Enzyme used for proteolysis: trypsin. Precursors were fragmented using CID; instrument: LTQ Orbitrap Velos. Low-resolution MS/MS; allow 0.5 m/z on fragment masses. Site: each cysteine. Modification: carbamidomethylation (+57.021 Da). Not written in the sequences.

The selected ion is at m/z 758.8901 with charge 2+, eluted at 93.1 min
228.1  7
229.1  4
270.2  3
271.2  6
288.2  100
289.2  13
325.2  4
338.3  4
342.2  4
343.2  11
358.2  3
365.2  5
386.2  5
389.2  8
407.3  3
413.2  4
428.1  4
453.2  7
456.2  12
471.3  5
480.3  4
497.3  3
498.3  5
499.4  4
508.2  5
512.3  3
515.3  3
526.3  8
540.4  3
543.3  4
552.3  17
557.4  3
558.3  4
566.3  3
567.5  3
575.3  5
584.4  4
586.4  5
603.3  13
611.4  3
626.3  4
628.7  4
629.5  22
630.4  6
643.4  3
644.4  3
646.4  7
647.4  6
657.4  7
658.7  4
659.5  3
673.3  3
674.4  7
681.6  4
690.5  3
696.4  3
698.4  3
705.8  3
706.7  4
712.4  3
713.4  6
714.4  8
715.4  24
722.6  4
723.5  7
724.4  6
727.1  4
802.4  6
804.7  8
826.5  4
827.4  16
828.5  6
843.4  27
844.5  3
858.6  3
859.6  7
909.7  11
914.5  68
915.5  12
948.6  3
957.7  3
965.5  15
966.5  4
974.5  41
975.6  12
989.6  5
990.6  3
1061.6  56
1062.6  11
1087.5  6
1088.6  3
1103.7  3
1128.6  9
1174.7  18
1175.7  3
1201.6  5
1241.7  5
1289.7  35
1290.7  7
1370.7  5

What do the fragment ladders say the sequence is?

With m/z 758.8901 and charge 2+, the precursor has a neutral mass of 1515.766 Da.

y series, reading in from the C-terminus, initial value water plus a proton (19.018):
y? 389.2: +370.2 = an unassigned stretch
y? 552.3: +163.1 = Y
y? 715.4: +163.1 = Y
y? 843.4: +128.0 = K/Q
y? 914.5: +71.1 = A
y? 1061.6: +147.1 = F
y? 1174.7: +113.1 = L/I
y? 1289.7: +115.0 = D
MH+ minus the last y ion: 227.1 = a gap, perhaps A + R, or K/Q + V, or L/I + N

Reading from the N-terminal end, the b series starts at a proton (1.007):
b2 228.1: +227.1 = a gap, perhaps A + R, or K/Q + V, or L/I + N
b3 343.2: +115.1 = D
b4 456.2: +113.0 = L/I
b5 603.3: +147.1 = F
b6 674.4: +71.1 = A
b7 802.4: +128.0 = K/Q
b8 965.5: +163.1 = Y
b9 1128.6: +163.1 = Y
b10 1241.7: +113.1 = L/I
b11 1370.7: +129.0 = E
Beyond the last b ion, up to the whole peptide (MH+, less water): 128.1 = K/Q

What the steps support is [gap 227.1]DLFA(K/Q)YYLE(K/Q); they leave the rest open. I and L are not distinguished.

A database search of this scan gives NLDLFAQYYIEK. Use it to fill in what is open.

227.1 = NL (calculated 227.127)
The peptide's calculated mass is 1515.761 Da.

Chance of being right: 99%
Peak labels:
y3	389.2
y4	552.3
y5	715.4
y6	843.4
y7	914.5
y8	1061.6
y9	1174.7
y10	1289.7
b2	228.1
b3	343.2
b4	456.2
b5	603.3
b6	674.4
b7	802.4
b8	965.5
b9	1128.6
b10	1241.7
b11	1370.7
y5-NH3	698.4
y6-NH3	826.5
b3-H2O	325.2
b5-NH3	586.4
b6-NH3	657.4
a5	575.3
y6 M+1	844.5
y7 M+1	915.5
b8 M+1	966.5
y8 M+1	1062.6
y9 M+1	1175.7
y10 M+1	1290.7